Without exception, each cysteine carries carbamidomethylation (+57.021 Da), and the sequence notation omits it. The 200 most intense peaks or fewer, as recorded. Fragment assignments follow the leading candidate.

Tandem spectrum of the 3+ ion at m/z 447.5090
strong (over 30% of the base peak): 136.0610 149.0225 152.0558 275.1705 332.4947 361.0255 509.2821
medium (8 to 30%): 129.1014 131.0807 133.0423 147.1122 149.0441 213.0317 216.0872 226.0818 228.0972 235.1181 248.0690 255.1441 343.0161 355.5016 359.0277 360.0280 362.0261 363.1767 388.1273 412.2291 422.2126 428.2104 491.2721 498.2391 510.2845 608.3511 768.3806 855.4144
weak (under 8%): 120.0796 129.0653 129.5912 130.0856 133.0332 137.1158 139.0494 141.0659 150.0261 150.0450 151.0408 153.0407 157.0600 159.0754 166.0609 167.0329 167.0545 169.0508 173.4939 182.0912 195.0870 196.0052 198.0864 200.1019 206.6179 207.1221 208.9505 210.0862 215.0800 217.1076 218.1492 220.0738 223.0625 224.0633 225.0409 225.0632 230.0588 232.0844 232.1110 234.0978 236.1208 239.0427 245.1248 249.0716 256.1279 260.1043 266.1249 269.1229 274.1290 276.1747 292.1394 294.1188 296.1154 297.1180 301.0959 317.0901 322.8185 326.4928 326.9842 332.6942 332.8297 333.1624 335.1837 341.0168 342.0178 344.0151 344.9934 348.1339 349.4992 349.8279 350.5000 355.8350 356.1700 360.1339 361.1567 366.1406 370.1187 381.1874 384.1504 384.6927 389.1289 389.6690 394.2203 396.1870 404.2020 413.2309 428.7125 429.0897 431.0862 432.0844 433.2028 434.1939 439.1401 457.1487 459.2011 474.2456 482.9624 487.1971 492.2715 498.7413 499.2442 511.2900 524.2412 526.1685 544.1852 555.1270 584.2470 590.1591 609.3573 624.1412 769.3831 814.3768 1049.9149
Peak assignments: {"147.1122": "y(1)", "218.1492": "y(2)", "275.1705": "y(3)", "412.2291": "y(4)", "206.6179": "y(4)²⁺", "509.2821": "y(5)", "255.1441": "y(5)²⁺", "608.3511": "y(6)", "768.3806": "y(7)", "384.6927": "y(7)²⁺", "855.4144": "y(8)", "428.2104": "y(8)²⁺", "248.0690": "b(2)", "129.1014": "y(1)-H2O", "130.0856": "y(1)-NH3", "394.2203": "y(4)-H2O", "498.2391": "y(10)-H3PO4²⁺", "230.0588": "b(2)-H2O", "317.0901": "b(3)-H3PO4", "388.1273": "b(4)-H3PO4", "555.1270": "b(5)-H2O", "220.0738": "a(2)", "266.1249": "HGA internal", "292.1394": "PHG internal", "363.1767": "PHGA internal", "133.0423": "imm C(cam)", "249.0716": "b(2)+i", "276.1747": "y(3)+i", "389.1289": "b(4)-H3PO4+i", "413.2309": "y(4)+i", "428.7125": "y(8)²⁺+i", "498.7413": "y(10)-H3PO4²⁺+i", "499.2442": "y(10)-H3PO4²⁺+2i", "510.2845": "y(5)+i", "511.2900": "y(5)+2i", "609.3573": "y(6)+i", "769.3831": "y(7)+i"}
Likeliest peptide: SCS[Phospho]ASCVPHGAK
Chance of being right: 98%
Modifications: phosphorylation on S3 | Formula: C49H82N17O21PS2 | Calculated monoisotopic mass: 1339.5050 Da | Precursor mass error: +0.1 ppm | Intensity explained: 35% | Bonds covered: 9 of 11 | Protein match: Tyrosine-protein kinase ABL1 (ABL1, P00519) | Protein positions: 716-727 | Protein's organism: Homo sapiens | Measured neutral mass: 1339.505 Da | Stretches of unproven order: S1-C2, S3-A4

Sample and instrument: The biological material was derived from Homo sapiens. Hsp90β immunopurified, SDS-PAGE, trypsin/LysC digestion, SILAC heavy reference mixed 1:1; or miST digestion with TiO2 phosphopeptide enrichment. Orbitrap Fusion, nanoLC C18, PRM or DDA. Measurements were performed with Orbitrap Fusion as the instrument.